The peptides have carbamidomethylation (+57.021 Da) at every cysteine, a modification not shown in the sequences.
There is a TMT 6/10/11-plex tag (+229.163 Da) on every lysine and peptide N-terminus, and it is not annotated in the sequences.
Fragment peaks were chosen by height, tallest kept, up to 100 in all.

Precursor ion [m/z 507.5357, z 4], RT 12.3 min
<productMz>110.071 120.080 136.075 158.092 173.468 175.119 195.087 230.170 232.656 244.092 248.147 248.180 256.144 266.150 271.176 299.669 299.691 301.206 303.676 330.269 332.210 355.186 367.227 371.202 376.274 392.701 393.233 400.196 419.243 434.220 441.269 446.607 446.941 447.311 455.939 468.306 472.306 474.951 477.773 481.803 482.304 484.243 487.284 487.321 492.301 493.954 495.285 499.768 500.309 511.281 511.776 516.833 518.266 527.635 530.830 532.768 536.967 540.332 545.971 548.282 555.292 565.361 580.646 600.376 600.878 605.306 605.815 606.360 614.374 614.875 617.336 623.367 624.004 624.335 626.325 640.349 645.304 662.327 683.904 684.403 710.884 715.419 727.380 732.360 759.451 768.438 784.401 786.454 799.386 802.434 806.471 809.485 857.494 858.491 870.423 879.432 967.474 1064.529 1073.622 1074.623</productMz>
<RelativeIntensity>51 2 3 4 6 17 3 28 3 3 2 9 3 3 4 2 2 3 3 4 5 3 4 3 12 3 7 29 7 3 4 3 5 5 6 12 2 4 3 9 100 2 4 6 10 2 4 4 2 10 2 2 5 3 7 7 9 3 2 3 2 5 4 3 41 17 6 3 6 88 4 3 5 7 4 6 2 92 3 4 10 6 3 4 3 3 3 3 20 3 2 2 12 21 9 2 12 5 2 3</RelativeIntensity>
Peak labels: Imm-H 110.071; Imm-Y 136.075; y1-NH3 158.092; y1 175.119; internal HG 195.087; cleaved tag 230.170; internal GGE 244.092; internal PPA 266.150; y2-NH3 271.176; b1 393.233; y7++ 400.196; y3 419.243; b8+++ 455.939; internal NK 472.306; b4++ 482.304; y9++ 484.243; b2 492.301; b10+++ 493.954; b5++ 530.830; y10++ 532.768; b11+++ 536.967; y4 548.282; b12+++ 580.646; y5 605.306; b7-NH3++ 606.360; b7++ 614.875; y6-NH3 645.304; y6 662.327; y7 799.386; y8 870.423; y9 967.474; y10 1064.529
Hits:
#1 YVNKPPAHGGEMLR [near certain, 99%]
Precursor error: -2.5 ppm; Explained intensity: 62%; Bonds covered: 12 of 13; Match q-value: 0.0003; Precursor neutral mass: 2026.114 Da; Order taken from the database: N3-K4

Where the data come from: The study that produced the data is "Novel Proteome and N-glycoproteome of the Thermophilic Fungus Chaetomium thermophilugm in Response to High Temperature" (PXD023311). The sample material stems from Thermochaetoides thermophila. The digestion used trypsin. Acquired on Q Exactive Plus with HCD.